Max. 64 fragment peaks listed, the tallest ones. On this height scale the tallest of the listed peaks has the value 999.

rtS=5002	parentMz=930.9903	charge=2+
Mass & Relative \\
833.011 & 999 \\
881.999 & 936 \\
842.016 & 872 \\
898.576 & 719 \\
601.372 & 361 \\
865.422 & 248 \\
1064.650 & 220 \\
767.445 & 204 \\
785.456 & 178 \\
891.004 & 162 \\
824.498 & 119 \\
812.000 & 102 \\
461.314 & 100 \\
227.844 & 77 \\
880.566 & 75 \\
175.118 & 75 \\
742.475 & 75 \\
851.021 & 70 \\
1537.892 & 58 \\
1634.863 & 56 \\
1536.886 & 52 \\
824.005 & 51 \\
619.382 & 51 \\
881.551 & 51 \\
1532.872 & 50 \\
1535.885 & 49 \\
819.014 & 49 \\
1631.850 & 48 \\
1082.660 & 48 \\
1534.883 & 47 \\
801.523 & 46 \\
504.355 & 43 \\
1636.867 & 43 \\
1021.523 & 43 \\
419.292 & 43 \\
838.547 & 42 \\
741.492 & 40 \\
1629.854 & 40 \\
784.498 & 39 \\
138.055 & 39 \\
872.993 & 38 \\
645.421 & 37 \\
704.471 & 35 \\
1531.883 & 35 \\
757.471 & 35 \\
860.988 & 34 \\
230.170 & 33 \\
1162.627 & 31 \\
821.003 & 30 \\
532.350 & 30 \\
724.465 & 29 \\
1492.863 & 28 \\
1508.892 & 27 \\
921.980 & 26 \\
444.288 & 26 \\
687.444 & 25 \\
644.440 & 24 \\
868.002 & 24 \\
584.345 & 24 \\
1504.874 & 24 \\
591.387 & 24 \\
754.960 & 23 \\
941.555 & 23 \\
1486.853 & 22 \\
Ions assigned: 175.12 (y1+ +R) | 704.47 (y3+ +PK(+304.21)) | 801.52 (y4+ +P) | 898.58 (y5+ +P) | 1162.63 (y7+ +PS(+79.97)) | 461.31 (b1+ +(+304.21)-R) | 532.35 (b2+ +A) | 687.44 (y3-NH3+) | 784.50 (y4-NH3+) | 881.55 (y5-NH3+) | 1064.65 (y7-H3PO4+) | 601.37 (b3-H3PO4+) | 865.42 (b5-H3PO4+) | 504.36 (a2+) | 882.00 (p-H3PO4++) | 921.98 (p-H2O++) | 724.47 (PPPK(+304.21) internal)
Proposed peptide: (+304.21)-RAS(+79.97)PS(+79.97)PPPK(+304.21)R (99%)
Formula: C63[13C]14H133N19[15N]4O25P2
Share of listed intensity explained: 41%
Bond coverage: 7 of 9
Source protein: Serine/arginine repetitive matrix protein 1 (SRRM1, Q8IYB3)
Protein positions: 624-633
Species: Homo sapiens
Order taken from the database: P4-S5, P8-K9

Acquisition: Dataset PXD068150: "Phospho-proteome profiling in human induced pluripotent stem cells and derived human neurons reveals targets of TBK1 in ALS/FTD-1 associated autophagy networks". Sample species: Homo sapiens. Cleaved with trypsin. Fragmentation by HCD.